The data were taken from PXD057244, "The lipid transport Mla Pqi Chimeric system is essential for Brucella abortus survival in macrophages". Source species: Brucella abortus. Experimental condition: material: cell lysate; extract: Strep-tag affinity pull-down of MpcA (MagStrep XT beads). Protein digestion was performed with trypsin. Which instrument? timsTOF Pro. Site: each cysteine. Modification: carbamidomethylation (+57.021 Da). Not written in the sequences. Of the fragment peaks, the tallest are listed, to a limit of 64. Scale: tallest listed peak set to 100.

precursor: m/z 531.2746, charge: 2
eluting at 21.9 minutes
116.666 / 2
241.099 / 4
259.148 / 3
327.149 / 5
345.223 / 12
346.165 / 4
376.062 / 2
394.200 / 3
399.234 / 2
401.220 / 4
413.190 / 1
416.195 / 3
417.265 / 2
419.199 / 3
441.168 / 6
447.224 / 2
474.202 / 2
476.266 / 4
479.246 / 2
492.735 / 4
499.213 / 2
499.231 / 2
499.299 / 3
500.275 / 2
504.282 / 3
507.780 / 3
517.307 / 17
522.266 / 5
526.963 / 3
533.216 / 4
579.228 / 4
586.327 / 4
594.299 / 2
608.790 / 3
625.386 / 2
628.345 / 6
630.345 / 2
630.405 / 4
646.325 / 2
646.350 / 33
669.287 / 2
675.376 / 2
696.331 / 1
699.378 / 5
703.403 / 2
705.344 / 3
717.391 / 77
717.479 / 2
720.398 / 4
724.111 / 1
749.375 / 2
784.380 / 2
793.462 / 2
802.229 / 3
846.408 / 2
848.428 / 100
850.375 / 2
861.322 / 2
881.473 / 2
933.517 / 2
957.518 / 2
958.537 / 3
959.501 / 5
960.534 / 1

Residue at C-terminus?
Arginine (R)

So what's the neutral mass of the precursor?
Evaluating 2 × (m/z − 1.00728) gives 1060.535 Da.

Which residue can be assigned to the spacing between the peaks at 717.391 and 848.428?
The distance between the peaks is 131.037, which fits the residue mass of methionine (M), 131.040.

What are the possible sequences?
NVMAETAGIR
Assignment confidence: high, 99%

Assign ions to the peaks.
y3 345.223
y5 517.307
y6 646.350
y7 717.391
y8 848.428
b4 416.195
y4-NH3 399.234
y5-H2O 499.299
y6-H2O 628.345
y7-H2O 699.378
b3-H2O 327.149
p-H2O++ 522.266

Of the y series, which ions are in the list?
y3, y5, y6, y7 and y8.

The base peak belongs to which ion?
m/z 848.428 is labelled y8, which refers to the last 8 residues (MAETAGIR), charge 1+.

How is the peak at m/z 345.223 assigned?
m/z 345.223 represents y3, namely the last 3 residues (GIR), charge 1+.